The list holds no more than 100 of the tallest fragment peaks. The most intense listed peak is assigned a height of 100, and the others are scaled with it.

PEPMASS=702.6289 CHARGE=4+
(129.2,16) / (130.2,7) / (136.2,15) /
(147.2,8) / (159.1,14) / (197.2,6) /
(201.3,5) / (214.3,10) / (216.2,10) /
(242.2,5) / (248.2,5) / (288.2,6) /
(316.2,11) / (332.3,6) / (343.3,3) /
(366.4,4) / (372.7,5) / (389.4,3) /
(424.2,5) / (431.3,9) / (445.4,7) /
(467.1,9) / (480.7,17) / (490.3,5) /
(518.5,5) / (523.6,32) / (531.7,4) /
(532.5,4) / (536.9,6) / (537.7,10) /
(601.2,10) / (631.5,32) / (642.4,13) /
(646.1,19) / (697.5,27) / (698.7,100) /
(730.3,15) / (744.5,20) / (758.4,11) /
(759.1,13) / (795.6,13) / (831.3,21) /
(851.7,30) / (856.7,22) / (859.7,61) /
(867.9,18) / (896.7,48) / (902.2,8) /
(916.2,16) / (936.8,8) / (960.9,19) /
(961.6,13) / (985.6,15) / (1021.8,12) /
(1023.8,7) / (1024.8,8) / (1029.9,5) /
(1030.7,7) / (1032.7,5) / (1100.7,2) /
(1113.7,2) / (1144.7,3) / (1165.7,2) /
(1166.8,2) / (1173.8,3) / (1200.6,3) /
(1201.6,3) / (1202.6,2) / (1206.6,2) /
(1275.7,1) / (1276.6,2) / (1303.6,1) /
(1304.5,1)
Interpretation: QIEHLKDLISDWESKGALLGEINAK (0.99)
Chemical formula: C125H203N33O40
Precursor error: -0.0 ppm
Explained intensity: 32%
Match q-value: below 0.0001
Source protein: Microtubule-actin cross-linking factor 1, isoforms 1/2/3/4 (Macf1, Q9QXZ0)
Location: 4327-4351
Species: Mus musculus
Peak annotations: 129.2 is y1-H2O, 147.2 is y1, 159.1 is Imm-W, 214.3 is a2, 242.2 is b2, 316.2 is y6 2+, 332.3 is y3, 343.3 is a3, 372.7 is y7 2+, 445.4 is y4, 490.3 is b4-H2O, 601.2 is y12 2+, 631.5 is y6, 744.5 is y7, 758.4 is y14 2+, 795.6 is b13-H2O 2+, 859.7 is y16 2+, 916.2 is y17 2+, 985.6 is y10, 1032.7 is b18 2+, 1113.7 is y11, 1200.6 is y12, 1201.6 is y12 M+1

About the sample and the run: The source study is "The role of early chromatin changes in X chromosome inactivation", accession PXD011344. Species: Mus musculus. Recorded for this sample: strain: TX1072 female embryonic stem cell line or derived clone; material: embryonic stem cell nuclear extract; extract: anti-FLAG immunoprecipitation, on-bead digest. Protease for the digest: trypsin. Peptides were fragmented with HCD and the spectra were recorded on Orbitrap Fusion. Low-resolution MS/MS; allow 0.5 m/z on fragment masses.